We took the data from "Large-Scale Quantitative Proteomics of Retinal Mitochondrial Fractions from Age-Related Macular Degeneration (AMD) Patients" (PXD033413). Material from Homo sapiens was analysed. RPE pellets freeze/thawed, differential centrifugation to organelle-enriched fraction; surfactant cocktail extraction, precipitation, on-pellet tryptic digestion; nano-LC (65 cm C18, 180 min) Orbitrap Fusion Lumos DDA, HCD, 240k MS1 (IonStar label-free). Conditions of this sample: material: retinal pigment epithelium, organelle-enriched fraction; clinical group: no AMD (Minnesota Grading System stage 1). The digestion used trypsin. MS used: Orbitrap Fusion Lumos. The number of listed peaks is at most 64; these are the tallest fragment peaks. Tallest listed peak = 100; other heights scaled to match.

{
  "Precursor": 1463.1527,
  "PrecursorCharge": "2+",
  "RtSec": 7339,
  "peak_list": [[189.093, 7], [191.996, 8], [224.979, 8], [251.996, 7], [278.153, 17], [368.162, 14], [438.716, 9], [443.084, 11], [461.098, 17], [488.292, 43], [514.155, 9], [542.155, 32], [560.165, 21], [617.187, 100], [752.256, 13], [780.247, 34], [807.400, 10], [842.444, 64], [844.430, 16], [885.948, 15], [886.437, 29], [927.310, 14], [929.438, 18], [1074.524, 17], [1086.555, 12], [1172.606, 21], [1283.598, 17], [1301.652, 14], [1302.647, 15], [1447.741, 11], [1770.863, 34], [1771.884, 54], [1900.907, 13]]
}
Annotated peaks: b6 = 617.187; y7 = 842.444; y4 = 488.292; b7 = 780.247; y15 = 1770.863; b5-H2O = 542.155; y10 = 1172.606; b5 = 560.165; b4 = 461.098; y2 = 278.153; y11 M+1 = 1302.647; y15++ = 885.948; int GYF = 368.162; y11 = 1301.652; b8 = 927.310; a7 = 752.256; b4-H2O = 443.084
Possible sequences:
1) C[Pyro-carbamidomethyl]DDSVGYFVEPC[Carbamidomethyl]IVESKDPQEPIMK - 35%
2) none of these - 65%
Neutral mass: 2924.291 Da